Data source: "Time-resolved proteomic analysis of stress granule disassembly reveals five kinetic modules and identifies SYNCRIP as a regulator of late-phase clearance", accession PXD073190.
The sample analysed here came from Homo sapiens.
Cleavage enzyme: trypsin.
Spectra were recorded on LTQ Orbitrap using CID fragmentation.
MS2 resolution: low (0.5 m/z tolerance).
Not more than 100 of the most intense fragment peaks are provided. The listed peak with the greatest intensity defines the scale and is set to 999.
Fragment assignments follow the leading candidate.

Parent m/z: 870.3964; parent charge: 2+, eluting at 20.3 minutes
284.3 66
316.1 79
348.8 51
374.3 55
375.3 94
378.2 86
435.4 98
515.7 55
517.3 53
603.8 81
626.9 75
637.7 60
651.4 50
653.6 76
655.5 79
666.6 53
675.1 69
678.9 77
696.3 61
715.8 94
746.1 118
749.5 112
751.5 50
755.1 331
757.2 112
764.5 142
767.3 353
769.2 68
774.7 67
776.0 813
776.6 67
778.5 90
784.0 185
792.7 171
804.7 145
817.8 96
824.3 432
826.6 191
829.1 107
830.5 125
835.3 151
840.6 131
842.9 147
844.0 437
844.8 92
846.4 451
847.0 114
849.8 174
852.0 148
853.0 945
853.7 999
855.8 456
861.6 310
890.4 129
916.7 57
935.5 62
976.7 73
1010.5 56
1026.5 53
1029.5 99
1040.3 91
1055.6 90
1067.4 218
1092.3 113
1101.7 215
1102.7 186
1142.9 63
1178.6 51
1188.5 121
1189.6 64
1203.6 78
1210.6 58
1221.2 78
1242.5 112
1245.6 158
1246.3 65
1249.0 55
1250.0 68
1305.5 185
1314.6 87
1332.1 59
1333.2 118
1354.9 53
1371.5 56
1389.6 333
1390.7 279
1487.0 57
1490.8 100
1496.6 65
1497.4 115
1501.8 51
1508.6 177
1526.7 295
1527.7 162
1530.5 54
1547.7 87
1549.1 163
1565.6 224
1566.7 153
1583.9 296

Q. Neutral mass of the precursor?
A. The m/z less the proton mass (1.00728), all multiplied by 2, is 1738.778 Da.

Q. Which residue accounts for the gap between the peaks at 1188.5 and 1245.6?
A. Between the peaks lies a gap of 57.1, matching glycine (G), for which the residue mass is 57.0.

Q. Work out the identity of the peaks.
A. 435.4 y3 +PYR; 655.5 y5 +YG; 829.1 y7 +SS; 1188.5 y11; 1245.6 y12 +G; 1389.6 y14 +GS; 1526.7 y15 +H; 696.3 b8; 824.3 b9 +Q; 1305.5 b14; 1565.6 b16 +PY; 1026.5 y9-18; 1314.6 y13-18; 1371.5 y14-18; 1508.6 y15-18; 1067.4 b12-18; 1547.7 b16-18; 861.6 prec-18(2+); 1189.6 y11 M+1; 1390.7 y14 M+1; 1527.7 y15 M+1; 1566.7 b16 M+1

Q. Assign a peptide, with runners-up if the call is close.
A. GRHGSGSGQSSSYGPYR
Probability: 99%

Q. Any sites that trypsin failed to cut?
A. Uncut after R2; total 1.

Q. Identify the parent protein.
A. Hornerin (HRNR, Q86YZ3), residues 1012 to 1028.

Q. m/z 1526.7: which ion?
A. The peak at m/z 1526.7 comes from y15, that is, the last 15 residues (HGSGSGQSSSYGPYR), charge 1+.

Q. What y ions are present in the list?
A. y3, y5, y7, y11, y12, y14 and y15.